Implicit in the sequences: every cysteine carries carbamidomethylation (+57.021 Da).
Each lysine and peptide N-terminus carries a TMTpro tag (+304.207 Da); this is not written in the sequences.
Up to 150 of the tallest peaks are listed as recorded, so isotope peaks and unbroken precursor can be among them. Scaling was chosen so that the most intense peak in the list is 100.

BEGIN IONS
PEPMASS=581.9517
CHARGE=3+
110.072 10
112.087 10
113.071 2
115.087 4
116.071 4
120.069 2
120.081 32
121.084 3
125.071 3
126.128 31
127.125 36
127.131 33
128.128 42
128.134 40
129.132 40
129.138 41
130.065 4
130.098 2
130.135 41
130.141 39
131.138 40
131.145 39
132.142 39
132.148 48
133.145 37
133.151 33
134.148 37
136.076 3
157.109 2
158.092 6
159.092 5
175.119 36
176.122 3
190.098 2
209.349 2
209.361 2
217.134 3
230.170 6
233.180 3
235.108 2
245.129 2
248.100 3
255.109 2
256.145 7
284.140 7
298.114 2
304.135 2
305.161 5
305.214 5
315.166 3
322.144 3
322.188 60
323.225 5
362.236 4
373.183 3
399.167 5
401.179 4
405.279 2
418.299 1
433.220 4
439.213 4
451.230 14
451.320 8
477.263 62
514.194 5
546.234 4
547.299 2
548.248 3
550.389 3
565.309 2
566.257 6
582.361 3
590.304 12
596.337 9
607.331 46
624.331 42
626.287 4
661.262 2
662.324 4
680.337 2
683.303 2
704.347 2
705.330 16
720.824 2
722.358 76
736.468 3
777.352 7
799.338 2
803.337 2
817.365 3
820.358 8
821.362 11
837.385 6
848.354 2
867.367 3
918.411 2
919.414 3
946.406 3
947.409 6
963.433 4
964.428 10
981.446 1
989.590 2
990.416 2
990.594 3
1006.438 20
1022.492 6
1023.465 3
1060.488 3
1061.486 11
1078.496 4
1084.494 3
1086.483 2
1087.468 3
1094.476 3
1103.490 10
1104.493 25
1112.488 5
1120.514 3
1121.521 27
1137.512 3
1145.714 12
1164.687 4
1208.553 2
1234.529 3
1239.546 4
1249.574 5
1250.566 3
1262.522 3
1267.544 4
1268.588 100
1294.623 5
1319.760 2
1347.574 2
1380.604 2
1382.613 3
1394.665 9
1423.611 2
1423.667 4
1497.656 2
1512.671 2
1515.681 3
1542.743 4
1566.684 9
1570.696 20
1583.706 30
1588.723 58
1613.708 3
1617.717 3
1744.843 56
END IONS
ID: GDFPWDDREFR
P(correct): 99%
Calculated mass: 1742.8337 Da
Mass error: -0.3 ppm
Intensity explained: 66%
Bonds covered: 10 of 10
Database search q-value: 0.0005
Protein match: AFG3-like protein 2 (AFG3L2, A0A9F2N5S4)
Taxon: Python bivittatus
Measured neutral mass: 1742.833 Da
Residues the ladder does not order: none
Peak labels: 175.12: y(1) | 322.19: y(2) | 451.23: y(3) | 607.33: y(4) | 722.36: y(5) | 837.39: y(6) | 1023.47: y(7) | 1120.51: y(8) | 1382.61: y(10) | 362.24: b(1) | 477.26: b(2) | 624.33: b(3) | 1022.49: b(6) | 1137.51: b(7) | 157.11: y(1)-H2O | 158.09: y(1)-NH3 | 305.16: y(2)-NH3 | 433.22: y(3)-H2O | 590.30: y(4)-NH3 | 704.35: y(5)-H2O | 705.33: y(5)-NH3 | 820.36: y(6)-NH3 | 1006.44: y(7)-NH3 | 1103.49: y(8)-NH3 | 1249.57: y(9)-H2O | 683.30: y(10)-NH3^2 | 596.34: a(3) | 217.13: internal FP-CO | 245.13: internal FP | 256.15: internal PW-CO | 284.14: internal PW | 399.17: internal PWD | 401.18: internal DRE | 514.19: internal PWDD | 546.23: internal DFPW | 548.25: internal DREF | 799.34: internal PWDDRE | 112.09: Imm-R-NH3 | 120.08: Imm-F | 159.09: Imm-W | 305.21: cleaved tag | 126.13: reporter ion | 127.13: reporter ion | 127.13: reporter ion | 128.13: reporter ion | 128.13: reporter ion | 129.13: reporter ion | 129.14: reporter ion | 130.14: reporter ion | 130.14: reporter ion | 131.14: reporter ion | 131.15: reporter ion | 132.14: reporter ion | 132.15: reporter ion | 133.15: reporter ion | 133.15: reporter ion | 134.15: reporter ion | 121.08: Imm-F isotope | 176.12: y(1) isotope

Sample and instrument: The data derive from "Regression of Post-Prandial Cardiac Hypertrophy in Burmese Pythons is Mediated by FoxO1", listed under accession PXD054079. The biological material was derived from Python bivittatus. Sample details: material: heart ventricle tissue; mixed: pooled feeding timepoints (TMT multiplex). Enzymatic digestion was performed using trypsin. Measurements were performed with Q Exactive HF-X as the instrument. The peak lists were processed by MaxQuant, which moves fragments of known charge to their 1+ m/z.